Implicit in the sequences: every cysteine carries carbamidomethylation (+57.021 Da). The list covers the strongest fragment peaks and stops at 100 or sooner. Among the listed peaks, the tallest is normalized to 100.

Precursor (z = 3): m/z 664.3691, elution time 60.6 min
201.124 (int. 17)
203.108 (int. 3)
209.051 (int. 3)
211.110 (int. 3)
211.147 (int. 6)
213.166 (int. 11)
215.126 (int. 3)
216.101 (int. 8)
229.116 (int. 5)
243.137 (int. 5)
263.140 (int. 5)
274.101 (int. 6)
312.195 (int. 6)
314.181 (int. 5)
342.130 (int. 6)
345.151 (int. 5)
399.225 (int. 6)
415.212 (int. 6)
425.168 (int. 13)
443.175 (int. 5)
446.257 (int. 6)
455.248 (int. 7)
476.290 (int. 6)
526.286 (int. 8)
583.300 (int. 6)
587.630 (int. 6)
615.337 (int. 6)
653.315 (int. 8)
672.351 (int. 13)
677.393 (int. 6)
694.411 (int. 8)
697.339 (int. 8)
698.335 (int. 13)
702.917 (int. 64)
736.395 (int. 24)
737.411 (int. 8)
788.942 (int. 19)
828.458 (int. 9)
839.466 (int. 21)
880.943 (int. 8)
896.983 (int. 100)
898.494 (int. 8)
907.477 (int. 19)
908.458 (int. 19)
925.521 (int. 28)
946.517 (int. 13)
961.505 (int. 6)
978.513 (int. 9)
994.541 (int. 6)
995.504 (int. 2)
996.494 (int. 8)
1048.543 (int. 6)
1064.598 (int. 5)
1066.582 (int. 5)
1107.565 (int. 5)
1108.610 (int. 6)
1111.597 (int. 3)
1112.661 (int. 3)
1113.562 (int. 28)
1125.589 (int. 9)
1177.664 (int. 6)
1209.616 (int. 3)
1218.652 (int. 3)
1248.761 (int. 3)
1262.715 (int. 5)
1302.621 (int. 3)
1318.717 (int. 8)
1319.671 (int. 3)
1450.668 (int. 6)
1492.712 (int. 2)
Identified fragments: 828.458 -> y8; 925.521 -> y9 +P; 702.917 -> y13++; 788.942 -> y15++ +GD; 839.466 -> y16++ +T; 896.983 -> y17++ +D; 946.517 -> y18++ +V; 415.212 -> b4; 1066.582 -> b10; 1262.715 -> b12 +PV; 215.126 -> y4-NH3++; 1177.664 -> y11-NH3; 694.411 -> y13-NH3++; 274.101 -> internal DTG
Interpretation: VVDTGDPIRIPVGPETLGR, highly likely
Modifications: none; Calculated mass: 1990.0847 Da; Error: +0.4 ppm; Bonds covered: 8 of 18; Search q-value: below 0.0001; Order not shown by the fragments: G5-D6, P7-I10, G13-R19

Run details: Biological source: Oncorhynchus mykiss. Protease: trypsin. Analysis was carried out on TripleTOF 5600.